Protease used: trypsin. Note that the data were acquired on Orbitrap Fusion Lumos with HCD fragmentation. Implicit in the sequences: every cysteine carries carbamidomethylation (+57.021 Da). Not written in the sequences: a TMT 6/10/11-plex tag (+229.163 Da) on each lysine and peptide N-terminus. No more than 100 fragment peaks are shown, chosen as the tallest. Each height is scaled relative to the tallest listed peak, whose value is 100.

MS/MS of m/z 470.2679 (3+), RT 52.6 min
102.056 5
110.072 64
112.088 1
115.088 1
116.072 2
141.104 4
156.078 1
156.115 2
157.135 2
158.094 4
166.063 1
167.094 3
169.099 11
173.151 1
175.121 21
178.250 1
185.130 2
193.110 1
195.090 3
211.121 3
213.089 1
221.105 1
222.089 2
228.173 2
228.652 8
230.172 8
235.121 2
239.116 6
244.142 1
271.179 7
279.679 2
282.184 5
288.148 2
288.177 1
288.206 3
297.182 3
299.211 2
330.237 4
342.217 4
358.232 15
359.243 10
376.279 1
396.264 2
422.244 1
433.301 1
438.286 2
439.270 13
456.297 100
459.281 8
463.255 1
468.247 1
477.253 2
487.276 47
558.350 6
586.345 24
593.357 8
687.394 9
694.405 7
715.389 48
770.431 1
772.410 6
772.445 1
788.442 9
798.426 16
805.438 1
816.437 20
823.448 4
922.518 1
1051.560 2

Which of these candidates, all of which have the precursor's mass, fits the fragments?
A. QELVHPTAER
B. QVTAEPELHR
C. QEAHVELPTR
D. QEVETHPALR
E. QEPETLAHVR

Option D.

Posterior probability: 99%
Fragment assignments:
* 175.12 = y1
* 288.21 = y2
* 359.24 = y3
* 456.30 = y4
* 228.65 = y4++
* 593.36 = y5
* 297.18 = y5++
* 694.41 = y6
* 823.45 = y7
* 922.52 = y8
* 1051.56 = y9
* 358.23 = b1
* 487.28 = b2
* 586.35 = b3
* 715.39 = b4
* 816.44 = b5
* 477.25 = b6++
* 158.09 = y1-NH3
* 271.18 = y2-NH3
* 342.22 = y3-NH3
* 438.29 = y4-H2O
* 439.27 = y4-NH3
* 805.44 = y7-H2O
* 798.43 = b5-H2O
* 468.25 = b6-H2O++
* 330.24 = a1
* 459.28 = a2
* 558.35 = a3
* 687.39 = a4
* 788.44 = a5
* 141.10 = int PA-CO
* 157.14 = int AL-CO
* 169.10 = int PA
* 185.13 = int AL
* 211.12 = int TH-CO
* 221.11 = int TH-H2O
* 235.12 = int HP
* 239.12 = int TH
* 282.18 = int PAL
* 102.06 = immonium E
* 110.07 = immonium H
* 112.09 = immonium R-NH3
* 230.17 = tag ion